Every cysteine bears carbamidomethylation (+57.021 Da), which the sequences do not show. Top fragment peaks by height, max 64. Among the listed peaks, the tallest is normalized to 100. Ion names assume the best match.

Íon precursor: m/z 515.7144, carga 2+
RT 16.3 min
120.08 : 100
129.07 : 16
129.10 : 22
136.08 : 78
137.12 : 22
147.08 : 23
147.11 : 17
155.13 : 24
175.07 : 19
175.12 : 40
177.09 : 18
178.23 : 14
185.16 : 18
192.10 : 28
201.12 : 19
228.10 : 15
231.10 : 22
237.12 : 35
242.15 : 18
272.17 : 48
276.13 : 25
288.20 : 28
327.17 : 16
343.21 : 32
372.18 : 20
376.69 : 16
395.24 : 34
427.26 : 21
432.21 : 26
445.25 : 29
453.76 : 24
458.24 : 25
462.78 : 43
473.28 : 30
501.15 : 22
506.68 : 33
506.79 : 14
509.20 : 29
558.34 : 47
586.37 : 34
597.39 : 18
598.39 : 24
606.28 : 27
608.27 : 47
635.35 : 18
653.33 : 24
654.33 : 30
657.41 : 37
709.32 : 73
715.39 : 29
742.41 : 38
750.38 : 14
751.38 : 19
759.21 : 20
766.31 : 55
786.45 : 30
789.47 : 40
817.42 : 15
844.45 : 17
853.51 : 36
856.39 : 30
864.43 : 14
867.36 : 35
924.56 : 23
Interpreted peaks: 155.13: y1+; 372.18: y3+; 606.28: y5+; 766.31: y6+; 867.36: y7+; 137.12: y1-H2O+; 237.12: a2+; 120.08: immonium F; 136.08: immonium Y
Candidate sequences: {"YTCSFCGK(+8)": 0.80, "anything else": 0.20}

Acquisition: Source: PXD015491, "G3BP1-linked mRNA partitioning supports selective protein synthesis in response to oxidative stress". The sample material stems from Homo sapiens. Sample details: strain: PC-3; material: cells; extract: streptavidin pull-down of APEX-biotinylated proteins; silac mix: light empty-vector APEX control and heavy APEX-G3BP1. The peptides result from digestion with trypsin. Measured on Orbitrap Fusion Lumos (HCD).